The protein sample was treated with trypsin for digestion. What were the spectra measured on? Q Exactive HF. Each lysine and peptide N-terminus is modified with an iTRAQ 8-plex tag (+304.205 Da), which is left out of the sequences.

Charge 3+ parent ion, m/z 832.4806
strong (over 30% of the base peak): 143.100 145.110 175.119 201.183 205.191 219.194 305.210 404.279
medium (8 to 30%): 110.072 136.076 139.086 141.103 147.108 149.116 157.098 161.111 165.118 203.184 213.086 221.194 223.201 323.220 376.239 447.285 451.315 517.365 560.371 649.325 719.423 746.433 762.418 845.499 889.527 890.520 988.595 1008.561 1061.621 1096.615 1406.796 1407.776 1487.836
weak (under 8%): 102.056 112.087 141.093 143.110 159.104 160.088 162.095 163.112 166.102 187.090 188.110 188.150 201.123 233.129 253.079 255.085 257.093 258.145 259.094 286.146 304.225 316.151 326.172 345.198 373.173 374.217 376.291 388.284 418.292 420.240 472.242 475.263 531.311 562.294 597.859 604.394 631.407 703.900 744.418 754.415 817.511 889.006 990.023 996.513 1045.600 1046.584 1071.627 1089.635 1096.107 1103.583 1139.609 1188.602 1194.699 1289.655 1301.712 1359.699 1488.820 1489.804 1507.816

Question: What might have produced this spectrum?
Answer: VLSDLGVTPDKISSTAQR (firm, 99%)

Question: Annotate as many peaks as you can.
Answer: imm(R-NH3) 112.087, y1 175.119, internal-GVT 258.145, y2-NH3 286.146, intact tag 305.210, internal-LSD 316.151, internal-SDLG 373.173, y3 374.217, a1 376.291, b1 404.279, y4 475.263, b2 517.365, y5 562.294, y8++ 597.859, b3 604.394, y6 649.325, y10++ 703.900, b4 719.423, y11++ 754.415, y7 762.418, y14++ 889.006, b6 889.527, b7 988.595, y16++ 990.023, y17++ 1046.584, b15++ 1061.621, b8-H2O 1071.627, b8 1089.635, y8 1194.699, b10 1301.712, y10 1406.796, y11-H2O 1489.804, y11 1507.816
Probable co-eluting peptide: AALADVYPDLTPEEVKR (3+, m/z 832.47): b2 447.285, b3 560.371, b4 631.407, b5 746.433, b6 845.499, b7 1008.561, y10 1487.836